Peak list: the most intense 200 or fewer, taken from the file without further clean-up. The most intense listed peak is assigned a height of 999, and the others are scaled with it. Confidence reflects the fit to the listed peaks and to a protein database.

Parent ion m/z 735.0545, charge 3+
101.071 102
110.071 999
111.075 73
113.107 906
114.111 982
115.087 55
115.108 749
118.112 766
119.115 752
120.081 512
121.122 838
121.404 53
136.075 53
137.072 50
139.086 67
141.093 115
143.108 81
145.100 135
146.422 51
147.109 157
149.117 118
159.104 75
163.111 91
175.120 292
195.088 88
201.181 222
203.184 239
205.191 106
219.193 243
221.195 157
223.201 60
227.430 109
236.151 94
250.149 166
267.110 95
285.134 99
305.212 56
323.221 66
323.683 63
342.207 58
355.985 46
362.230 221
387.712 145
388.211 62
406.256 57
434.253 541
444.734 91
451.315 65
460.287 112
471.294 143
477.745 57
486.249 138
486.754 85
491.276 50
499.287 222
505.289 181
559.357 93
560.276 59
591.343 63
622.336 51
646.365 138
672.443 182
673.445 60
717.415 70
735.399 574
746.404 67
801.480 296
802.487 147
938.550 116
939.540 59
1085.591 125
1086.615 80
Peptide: [iTRAQ8plex]-GHFQNTEFHELVSVVR 0.99
Modifications: an iTRAQ 8-plex tag on the N-terminus | Calculated monoisotopic mass: 2202.1489 Da | Error: -3.3 ppm | Protein: Serine hydrolase RBBP9 (RBBP9, A0A452FWR4) | Protein positions: 164-179 | Observed mass: 2202.142 Da | Order not shown by the fragments: T6-E7, S13-V15
Peak assignments: 110.071 is imm(H); 114.111 is reporter; 113.107 is reporter; 121.122 is reporter; 118.112 is reporter; 119.115 is reporter; 115.108 is reporter; 801.480 is y7; 175.120 is y1; 499.287 is b2; 362.230 is b1; 672.443 is y6; 250.149 is b2^2; 802.487 is y7 13C; 387.712 is b4^2; 471.294 is a2; 486.249 is b6-18^2; 646.365 is b3; 1085.591 is y9; 938.550 is y8; 460.287 is y4; 101.071 is imm(Q); 285.134 is int. HF; 267.110 is int. HE; 559.357 is y5; 444.734 is b5^2; 486.754 is b6-18^2 13C; 111.075 is imm(H) 13C; 323.683 is b3^2; 388.211 is b4^2 13C; 673.445 is y6 13C; 305.212 is whole tag

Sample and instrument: The analysed material came from Capra hircus. Recorded for this sample: strain: Anhui white goat; material: ovary; itraq mix: prepubertal and pubertal ovaries. Proteins were cut into peptides with trypsin. Spectra were acquired on Q Exactive HF.